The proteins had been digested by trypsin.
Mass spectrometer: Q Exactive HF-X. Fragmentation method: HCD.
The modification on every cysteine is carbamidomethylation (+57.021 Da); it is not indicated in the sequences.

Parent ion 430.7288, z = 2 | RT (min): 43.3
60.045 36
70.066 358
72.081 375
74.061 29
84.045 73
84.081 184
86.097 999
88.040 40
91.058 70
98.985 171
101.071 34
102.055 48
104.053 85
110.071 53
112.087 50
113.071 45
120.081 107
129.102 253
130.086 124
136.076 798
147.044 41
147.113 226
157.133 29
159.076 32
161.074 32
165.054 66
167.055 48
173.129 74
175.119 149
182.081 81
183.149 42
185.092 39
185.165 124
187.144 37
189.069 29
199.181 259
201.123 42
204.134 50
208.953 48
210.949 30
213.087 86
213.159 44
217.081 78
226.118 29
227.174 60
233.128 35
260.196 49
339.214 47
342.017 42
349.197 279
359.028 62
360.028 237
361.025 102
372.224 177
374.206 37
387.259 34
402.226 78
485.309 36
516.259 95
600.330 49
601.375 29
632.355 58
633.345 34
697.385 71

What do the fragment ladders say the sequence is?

Precursor record: m/z 430.7288 | charge 2+ | neutral mass 859.443 Da.

Series: y; read from: C-terminus; start: water plus a proton (19.018):
y1 147.113: +128.095 = K
y? 372.224: +225.111 = a gap that could be P + Q
y? 485.309: +113.085 = L/I
y? 600.330: +115.021 = D
y? 697.385: +97.055 = P
What is left from the last y ion to MH+: 163.07 = Y

What the steps support is YPDL[225.111 Da]K; they leave the rest open. L = Leu or Ile.

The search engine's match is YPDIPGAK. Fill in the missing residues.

225.111 = PGA (calculated 225.111)
Peptide mass: 859.444 Da (calculated).

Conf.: 0.98
Ions assigned:
70.07  immonium P
84.08  immonium K-NH3
86.10  immonium L/I
88.04  immonium D
129.10  y1-H2O
130.09  y1-NH3
136.08  immonium Y
147.11  y1
185.09  PD-CO internal
201.12  y2-NH3
213.09  PD internal
226.12  PGA internal
233.13  a2
349.20  y7²⁺
372.22  y4
485.31  y5
600.33  y6
697.39  y7